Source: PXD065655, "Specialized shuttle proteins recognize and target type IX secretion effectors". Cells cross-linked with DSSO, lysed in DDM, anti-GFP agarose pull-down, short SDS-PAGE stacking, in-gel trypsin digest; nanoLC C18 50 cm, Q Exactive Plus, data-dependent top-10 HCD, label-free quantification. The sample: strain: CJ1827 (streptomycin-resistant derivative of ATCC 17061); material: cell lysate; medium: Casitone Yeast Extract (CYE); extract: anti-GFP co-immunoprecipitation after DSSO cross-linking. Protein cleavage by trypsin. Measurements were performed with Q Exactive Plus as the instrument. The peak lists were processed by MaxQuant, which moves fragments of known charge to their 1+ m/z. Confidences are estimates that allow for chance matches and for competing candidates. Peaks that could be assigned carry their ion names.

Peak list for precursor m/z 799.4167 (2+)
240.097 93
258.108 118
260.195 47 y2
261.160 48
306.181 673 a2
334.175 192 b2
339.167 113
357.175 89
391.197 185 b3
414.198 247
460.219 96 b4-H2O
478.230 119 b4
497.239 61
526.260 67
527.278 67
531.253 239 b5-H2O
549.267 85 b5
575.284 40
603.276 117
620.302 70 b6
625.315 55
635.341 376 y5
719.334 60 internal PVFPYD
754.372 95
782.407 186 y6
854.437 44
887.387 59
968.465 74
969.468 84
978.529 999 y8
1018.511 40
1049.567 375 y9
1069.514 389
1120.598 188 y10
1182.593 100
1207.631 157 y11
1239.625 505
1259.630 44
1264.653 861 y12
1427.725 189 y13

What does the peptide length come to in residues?
Its length is 14 residues.

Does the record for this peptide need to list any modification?
Yes, it bears carbamidomethylation on the N-terminus.

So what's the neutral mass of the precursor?
(m/z − 1.00728) × 2 = 1596.819 Da.

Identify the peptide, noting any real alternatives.
(+57.02)-LYGSAAPVFPYDLK (probable)

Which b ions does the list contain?
b2, b3, b4, b5 and b6.

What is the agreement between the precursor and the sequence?
The error is 0.0 ppm relative to the theoretical m/z of 799.4167.